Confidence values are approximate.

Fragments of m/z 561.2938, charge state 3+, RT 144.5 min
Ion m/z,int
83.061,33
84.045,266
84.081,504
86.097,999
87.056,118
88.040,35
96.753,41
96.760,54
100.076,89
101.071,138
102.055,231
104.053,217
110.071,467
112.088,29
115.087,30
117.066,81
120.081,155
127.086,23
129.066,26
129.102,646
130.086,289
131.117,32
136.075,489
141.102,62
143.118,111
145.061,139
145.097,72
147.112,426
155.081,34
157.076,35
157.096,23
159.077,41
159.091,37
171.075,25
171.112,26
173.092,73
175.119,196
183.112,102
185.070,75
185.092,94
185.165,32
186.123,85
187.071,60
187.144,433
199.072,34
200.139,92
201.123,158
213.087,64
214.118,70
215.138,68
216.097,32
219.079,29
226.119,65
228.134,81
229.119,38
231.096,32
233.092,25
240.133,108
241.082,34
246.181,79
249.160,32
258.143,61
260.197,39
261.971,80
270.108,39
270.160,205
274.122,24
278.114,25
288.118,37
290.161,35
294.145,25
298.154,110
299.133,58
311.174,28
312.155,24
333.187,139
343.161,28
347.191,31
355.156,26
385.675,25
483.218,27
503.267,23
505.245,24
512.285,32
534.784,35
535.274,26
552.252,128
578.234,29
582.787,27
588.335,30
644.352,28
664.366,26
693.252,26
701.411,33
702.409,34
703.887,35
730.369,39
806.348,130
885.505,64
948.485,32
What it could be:
1. TIDIGNPQLAM(ox)HSIR	medium, 80%
Assigned peaks: 84.045 is imm Q-NH3; 86.097 is imm L/I; 87.056 is imm N; 88.040 is imm D; 101.071 is imm Q; 104.053 is imm M; 110.071 is imm H; 112.088 is imm R-NH3; 175.119 is y1; 187.144 is a2; 215.138 is b2; 312.155 is b3-H2O; 512.285 is y4; 534.784 is y9++; 730.369 is y6

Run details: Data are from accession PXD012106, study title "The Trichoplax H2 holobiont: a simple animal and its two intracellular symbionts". The sample was obtained from Trichoplax sp. H2. FASP digestion of pooled Trichoplax (10 or 30 animals), 0.8-3 ug peptide, nanoLC 75 cm C18 column with 460 min gradient, Q Exactive Plus. Recorded for this sample: material: whole animals. Enzyme used for proteolysis: trypsin. The method of fragmentation was HCD.